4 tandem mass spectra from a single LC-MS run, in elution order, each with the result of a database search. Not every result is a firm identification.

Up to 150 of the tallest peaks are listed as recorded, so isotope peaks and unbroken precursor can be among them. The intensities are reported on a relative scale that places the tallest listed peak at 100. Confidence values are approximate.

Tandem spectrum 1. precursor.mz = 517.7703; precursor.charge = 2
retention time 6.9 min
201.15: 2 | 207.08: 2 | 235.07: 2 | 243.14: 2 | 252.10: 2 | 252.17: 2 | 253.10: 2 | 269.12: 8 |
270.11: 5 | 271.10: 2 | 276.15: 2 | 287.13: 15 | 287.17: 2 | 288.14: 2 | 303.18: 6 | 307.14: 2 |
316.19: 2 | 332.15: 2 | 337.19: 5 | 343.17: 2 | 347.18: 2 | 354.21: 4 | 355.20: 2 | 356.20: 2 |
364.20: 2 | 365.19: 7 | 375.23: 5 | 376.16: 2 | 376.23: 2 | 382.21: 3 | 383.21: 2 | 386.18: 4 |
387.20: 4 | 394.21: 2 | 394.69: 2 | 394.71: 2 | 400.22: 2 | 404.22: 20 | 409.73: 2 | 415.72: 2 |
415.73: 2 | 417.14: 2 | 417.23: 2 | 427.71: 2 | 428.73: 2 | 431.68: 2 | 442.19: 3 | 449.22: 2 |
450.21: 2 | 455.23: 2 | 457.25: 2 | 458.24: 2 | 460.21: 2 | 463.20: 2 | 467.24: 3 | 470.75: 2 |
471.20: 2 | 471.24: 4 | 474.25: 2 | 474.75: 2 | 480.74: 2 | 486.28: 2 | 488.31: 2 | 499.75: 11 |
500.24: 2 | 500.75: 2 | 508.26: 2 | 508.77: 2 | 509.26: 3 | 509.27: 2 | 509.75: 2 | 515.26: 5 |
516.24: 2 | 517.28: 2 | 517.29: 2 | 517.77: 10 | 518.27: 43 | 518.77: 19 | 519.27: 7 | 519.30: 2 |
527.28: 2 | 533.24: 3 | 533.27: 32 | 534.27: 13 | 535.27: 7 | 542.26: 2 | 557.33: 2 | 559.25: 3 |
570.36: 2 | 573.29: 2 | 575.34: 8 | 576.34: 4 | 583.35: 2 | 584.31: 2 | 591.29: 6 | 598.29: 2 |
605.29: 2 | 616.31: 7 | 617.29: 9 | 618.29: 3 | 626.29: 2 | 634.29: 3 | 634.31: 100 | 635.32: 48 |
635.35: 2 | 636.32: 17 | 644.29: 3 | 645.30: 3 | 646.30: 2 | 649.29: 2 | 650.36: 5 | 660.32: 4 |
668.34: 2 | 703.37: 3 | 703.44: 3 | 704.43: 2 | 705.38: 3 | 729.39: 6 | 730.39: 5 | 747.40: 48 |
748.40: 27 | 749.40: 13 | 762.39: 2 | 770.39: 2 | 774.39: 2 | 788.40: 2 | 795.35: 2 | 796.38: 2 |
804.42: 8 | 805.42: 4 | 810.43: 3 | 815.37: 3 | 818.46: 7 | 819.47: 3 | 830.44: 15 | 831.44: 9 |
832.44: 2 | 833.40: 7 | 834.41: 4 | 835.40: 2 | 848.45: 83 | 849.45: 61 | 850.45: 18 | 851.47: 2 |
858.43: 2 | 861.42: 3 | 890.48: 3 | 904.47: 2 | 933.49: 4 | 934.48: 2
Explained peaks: y2 (276.15); y3 (375.23); y4 (488.31); y5 (575.34); y6 (703.44); y7 (818.46); y7(2+) (409.73); y8 (933.49); y8(2+) (467.24); b4 (460.21); b6 (660.32); y5-H2O (557.33); y8-H2O(2+) (458.24); b4-H2O (442.19); parent-NH3(2+) (509.26); parent(2+) (517.77); y3 13C (376.23); parent-NH3(2+) 13C (509.75); y5 13C (576.34); y6 13C (704.43); y7 13C (819.47)
Call: TDDKSLVEK 90%
Mods: none; Bond coverage: 7 of 8

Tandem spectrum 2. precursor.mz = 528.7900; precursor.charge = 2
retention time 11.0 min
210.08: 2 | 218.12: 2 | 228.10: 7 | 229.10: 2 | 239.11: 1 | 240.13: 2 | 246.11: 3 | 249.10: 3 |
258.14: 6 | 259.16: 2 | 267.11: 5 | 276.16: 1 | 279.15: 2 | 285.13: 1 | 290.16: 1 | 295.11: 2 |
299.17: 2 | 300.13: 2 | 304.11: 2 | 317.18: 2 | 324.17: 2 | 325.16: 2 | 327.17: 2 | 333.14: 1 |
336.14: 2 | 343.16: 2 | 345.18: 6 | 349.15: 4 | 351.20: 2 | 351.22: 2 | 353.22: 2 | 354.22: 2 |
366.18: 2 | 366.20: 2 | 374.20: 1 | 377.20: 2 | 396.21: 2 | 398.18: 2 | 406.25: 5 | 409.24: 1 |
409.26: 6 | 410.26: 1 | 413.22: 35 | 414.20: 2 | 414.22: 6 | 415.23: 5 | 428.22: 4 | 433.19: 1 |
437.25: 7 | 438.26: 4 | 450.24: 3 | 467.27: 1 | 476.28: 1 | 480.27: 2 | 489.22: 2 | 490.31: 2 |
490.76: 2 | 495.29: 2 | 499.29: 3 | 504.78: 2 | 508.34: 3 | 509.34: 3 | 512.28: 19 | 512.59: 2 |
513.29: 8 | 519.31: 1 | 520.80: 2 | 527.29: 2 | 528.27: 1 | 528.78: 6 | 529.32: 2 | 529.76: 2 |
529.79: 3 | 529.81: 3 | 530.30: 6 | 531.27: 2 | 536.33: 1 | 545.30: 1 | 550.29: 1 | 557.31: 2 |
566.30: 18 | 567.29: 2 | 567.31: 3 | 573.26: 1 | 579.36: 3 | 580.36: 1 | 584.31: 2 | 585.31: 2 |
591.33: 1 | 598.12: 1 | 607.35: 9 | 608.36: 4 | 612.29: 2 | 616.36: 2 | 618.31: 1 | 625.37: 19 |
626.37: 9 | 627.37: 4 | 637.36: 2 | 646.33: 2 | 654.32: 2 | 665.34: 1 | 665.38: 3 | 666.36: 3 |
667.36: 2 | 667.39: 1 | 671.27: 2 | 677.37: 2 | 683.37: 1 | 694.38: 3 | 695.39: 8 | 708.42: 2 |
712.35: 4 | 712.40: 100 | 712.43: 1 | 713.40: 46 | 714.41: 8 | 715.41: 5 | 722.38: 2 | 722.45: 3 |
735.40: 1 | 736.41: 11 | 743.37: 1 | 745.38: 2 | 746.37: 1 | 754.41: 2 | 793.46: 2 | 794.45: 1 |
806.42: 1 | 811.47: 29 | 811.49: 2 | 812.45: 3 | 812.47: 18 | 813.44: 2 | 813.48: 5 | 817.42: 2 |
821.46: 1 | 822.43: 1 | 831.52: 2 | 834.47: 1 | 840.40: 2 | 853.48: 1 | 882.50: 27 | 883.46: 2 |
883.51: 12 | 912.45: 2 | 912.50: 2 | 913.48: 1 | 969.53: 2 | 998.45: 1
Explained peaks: y2 (276.16); y3 (413.22); y4 (512.28); y5 (625.37); y6 (712.40); y7 (811.47); y7(2+) (406.25); y8 (882.50); y9 (969.53); b3 (246.11); b4 (345.18); b6 (545.30); y2-H2O (258.14); y5-H2O (607.35); y6-H2O (694.38); y7-H2O (793.46); y7-NH3 (794.45); y9-H2O(2+) (476.28); b3-H2O (228.10); b4-H2O (327.17); b5-H2O (414.20); a3 (218.12); a4 (317.18); internal-HE-CO (239.11); internal-HE-H2O (249.10); internal-HE (267.11); internal-VHE (366.18); internal-SLVH (437.25); b3-H2O 13C (229.10); y3 13C (414.22); y4 13C (513.29); y5-H2O 13C (608.36); y5 13C (626.37); y5 13C2 (627.37); y6 13C (713.40); y6 13C2 (714.41); y7 13C (812.47); y7 13C2 (813.48); y8 13C (883.51)
Call: SSAVSLVHEK 99%
Mods: none; Bond coverage: 8 of 9

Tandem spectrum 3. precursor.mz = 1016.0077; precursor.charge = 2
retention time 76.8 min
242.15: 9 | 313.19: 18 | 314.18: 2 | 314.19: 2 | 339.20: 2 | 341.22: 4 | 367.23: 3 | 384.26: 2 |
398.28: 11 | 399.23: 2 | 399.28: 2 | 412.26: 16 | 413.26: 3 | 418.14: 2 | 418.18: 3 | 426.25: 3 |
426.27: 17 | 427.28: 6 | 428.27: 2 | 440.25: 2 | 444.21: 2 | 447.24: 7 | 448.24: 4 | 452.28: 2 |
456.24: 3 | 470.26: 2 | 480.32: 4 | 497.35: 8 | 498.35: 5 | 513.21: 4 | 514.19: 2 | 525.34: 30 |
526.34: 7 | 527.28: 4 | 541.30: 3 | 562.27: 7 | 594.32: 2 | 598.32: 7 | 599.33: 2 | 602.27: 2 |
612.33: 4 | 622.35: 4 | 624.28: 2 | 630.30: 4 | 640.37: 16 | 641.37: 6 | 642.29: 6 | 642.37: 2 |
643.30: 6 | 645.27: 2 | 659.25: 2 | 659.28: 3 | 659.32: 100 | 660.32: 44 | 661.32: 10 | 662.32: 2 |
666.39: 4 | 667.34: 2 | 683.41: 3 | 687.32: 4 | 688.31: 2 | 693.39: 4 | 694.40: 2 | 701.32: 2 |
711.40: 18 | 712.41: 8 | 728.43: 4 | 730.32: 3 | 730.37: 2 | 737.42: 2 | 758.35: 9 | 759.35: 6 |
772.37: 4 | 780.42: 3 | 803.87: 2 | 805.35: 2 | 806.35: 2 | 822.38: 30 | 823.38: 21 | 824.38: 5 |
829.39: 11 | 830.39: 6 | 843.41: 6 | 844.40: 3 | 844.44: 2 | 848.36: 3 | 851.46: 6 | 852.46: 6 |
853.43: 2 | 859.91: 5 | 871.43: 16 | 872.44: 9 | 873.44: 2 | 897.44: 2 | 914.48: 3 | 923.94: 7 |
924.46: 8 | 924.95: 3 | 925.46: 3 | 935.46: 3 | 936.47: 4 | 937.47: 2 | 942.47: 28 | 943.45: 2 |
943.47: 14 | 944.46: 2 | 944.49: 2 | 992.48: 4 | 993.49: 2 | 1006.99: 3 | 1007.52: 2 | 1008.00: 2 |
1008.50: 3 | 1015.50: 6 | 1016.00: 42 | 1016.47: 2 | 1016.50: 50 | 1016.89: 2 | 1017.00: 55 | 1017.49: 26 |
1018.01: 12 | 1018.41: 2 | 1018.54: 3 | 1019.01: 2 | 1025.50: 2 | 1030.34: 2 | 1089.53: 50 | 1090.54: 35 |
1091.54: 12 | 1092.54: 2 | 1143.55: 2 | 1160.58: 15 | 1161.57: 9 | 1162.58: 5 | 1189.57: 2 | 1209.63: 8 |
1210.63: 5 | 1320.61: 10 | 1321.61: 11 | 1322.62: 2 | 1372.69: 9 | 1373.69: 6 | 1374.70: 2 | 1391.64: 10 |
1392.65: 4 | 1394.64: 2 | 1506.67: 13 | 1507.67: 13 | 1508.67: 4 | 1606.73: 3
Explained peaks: y3 (447.24); y4 (562.27); y5 (659.32); y6 (822.38); y7 (935.46); y8 (992.48); y9 (1089.53); y10 (1160.58); y11 (1320.61); y12 (1391.64); y13 (1506.67); y15(2+) (859.91); y17(2+) (923.94); b3 (242.15); b4 (313.19); b5 (426.27); b6 (525.34); b7 (640.37); b8 (711.40); b9 (871.43); b10 (942.47); b13 (1209.63); b14 (1372.69); y5-NH3 (642.29); y6-NH3 (805.35); y10-NH3 (1143.55); y12-H2O(2+) (687.32); b7-H2O (622.35); b8-H2O (693.39); b9-H2O (853.43); b10-H2O (924.46); a5 (398.28); a6 (497.35); a8 (683.41); a10 (914.48); parent-H2O(2+) (1006.99); parent(2+) (1016.00); internal-APGL (339.20); internal-GALV (341.22); internal-ALVD (399.23); internal-PDWN (513.21); internal-PGLYPD (643.30); b4 13C (314.19); a5 13C (399.28); b5 13C (427.28); y3 13C (448.24); a6 13C (498.35); b6 13C (526.34); b7 13C (641.37); b7 13C2 (642.37); y5 13C (660.32); y5 13C2 (661.32); y5 13C3 (662.32); b8-H2O 13C (694.40); b8 13C (712.41); y6 13C (823.38); y6 13C2 (824.38); b9 13C (872.44); b9 13C2 (873.44); b10-H2O 13C (925.46); b10 13C (943.47); y8 13C (993.49); parent(2+) 13C (1016.50); parent(2+) 13C2 (1017.00); parent(2+) 13C3 (1017.49); y9 13C (1090.54); y9 13C2 (1091.54); y9 13C3 (1092.54); b13 13C (1210.63); y11 13C (1321.61); y11 13C2 (1322.62); b14 13C (1373.69); b14 13C2 (1374.70); y12 13C (1392.65); y13 13C (1507.67); y13 13C2 (1508.67)
Call: AIGALVDAC(+57.02)APGLYPDWNK 99%
Mods: carbamidomethylation on C9; Bond coverage: 15 of 18

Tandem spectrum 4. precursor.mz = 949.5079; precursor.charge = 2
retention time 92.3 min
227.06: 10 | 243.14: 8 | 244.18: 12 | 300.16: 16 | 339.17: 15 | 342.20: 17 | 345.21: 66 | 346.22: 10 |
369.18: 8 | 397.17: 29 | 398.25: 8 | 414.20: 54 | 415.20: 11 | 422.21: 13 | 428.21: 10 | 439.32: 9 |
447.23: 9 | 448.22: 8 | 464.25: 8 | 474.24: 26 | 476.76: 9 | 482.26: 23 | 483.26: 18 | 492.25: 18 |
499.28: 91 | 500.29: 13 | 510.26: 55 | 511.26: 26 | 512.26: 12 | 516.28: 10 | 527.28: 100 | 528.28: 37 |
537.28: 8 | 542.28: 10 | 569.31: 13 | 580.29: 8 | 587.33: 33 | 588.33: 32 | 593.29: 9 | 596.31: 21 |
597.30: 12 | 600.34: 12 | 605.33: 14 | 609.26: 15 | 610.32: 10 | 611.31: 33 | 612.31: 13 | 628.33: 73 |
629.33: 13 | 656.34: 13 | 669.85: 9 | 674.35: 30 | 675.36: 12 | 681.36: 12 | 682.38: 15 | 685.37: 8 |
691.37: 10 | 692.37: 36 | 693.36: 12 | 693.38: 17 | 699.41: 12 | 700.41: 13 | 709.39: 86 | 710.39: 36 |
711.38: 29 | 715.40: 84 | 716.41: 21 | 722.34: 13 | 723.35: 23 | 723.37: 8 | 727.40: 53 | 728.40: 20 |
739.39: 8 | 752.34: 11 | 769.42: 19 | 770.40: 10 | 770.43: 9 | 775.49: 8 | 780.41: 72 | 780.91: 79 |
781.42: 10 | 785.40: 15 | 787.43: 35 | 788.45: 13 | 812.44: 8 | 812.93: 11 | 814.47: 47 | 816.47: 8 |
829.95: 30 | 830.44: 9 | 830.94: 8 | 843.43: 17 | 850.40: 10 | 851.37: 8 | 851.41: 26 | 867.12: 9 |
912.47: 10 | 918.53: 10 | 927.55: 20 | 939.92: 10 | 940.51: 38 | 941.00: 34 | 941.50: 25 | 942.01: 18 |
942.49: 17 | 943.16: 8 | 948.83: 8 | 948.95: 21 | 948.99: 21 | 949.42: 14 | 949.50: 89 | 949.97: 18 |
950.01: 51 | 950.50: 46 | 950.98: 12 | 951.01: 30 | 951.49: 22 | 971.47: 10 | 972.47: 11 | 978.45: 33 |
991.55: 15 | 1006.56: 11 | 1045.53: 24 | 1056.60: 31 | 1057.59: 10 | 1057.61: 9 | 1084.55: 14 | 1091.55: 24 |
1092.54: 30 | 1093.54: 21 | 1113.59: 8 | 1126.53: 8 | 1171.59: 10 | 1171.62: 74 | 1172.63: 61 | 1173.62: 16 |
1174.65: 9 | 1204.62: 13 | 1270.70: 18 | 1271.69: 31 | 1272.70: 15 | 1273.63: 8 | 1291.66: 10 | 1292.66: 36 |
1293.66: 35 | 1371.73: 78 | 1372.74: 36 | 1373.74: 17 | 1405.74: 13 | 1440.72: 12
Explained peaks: y3 (345.21); y6 (715.40); y7 (814.47); y8 (927.55); y9 (1056.60); y10 (1171.62); y11 (1270.70); y12 (1371.73); b3 (300.16); b4 (414.20); b5 (527.28); b6 (628.33); b7 (727.40); b9 (971.47); b10 (1084.55); b13 (1440.72); b4-NH3 (397.17); b5-NH3 (510.26); b6-H2O (610.32); b6-NH3 (611.31); b7-H2O (709.39); a5 (499.28); a7 (699.41); parent-H2O(2+) (940.51); parent(2+) (949.50); internal-LE (243.14); internal-ELV (342.20); y3 13C (346.22); b4 13C (415.20); a5 13C (500.29); b5-NH3 13C (511.26); b5 13C (528.28); b6-NH3 13C (612.31); b6 13C (629.33); b7-H2O 13C (710.39); b7 13C (728.40); parent-H2O(2+) 13C (941.00); parent-H2O(2+) 13C2 (941.50); parent-H2O(2+) 13C3 (942.01); parent(2+) 13C (950.01); y10 13C (1172.63); y10 13C2 (1173.62); y12 13C (1372.74); y12 13C2 (1373.74)
Call: GLENITVDELVQEITPK 50%; else GLENLTVDELVQEITPK 50%
The I/L forms fit the peaks equally well.
Apparently also in the isolation window: TATFAISILQQLDMESK, charge 2, m/z 948.49; its peaks: b5 (492.25); b6 (605.33); y5 (609.26); b7 (692.37); y6 (722.34); y7 (850.40); b9 (918.53); y8 (978.45); y9 (1091.55); b11 (1174.65); y11 (1291.66)

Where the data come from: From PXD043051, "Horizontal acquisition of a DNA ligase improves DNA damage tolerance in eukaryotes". Organism of origin: Adineta vaga. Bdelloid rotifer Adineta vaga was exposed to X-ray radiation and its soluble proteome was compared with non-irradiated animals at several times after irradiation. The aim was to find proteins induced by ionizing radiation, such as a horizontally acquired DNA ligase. Conditions of this sample: material: whole animal soluble protein extract. Peptides were generated by digestion with trypsin. Note that the instrument was timsTOF Pro.